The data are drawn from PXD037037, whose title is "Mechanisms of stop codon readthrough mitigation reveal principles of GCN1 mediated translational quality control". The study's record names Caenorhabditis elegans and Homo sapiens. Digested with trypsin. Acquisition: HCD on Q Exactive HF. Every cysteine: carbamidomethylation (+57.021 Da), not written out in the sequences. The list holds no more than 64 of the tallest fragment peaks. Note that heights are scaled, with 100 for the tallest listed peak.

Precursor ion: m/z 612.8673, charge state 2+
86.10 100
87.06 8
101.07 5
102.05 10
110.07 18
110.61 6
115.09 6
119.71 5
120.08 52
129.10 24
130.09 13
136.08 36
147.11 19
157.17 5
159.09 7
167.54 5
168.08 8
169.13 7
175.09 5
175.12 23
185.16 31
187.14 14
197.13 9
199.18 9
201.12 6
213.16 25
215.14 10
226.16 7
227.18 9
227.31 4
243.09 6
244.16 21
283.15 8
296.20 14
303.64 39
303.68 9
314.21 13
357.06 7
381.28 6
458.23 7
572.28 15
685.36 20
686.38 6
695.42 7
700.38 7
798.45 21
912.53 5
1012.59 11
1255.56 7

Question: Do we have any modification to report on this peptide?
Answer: None.

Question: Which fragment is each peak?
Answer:
175.12	y1 +R
458.23	y4 +PAD
572.28	y5 +N
685.36	y6 +I
798.45	y7 +L
213.16	b2 +VL
314.21	b3 +T
296.20	b3-18
185.16	a2
86.10	immonium L/I
87.06	immonium N

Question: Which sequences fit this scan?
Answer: VLTILINPADR (secure)

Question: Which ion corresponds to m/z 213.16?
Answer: The ion b2 accounts for m/z 213.16: the first 2 residues (VL), charge 1+.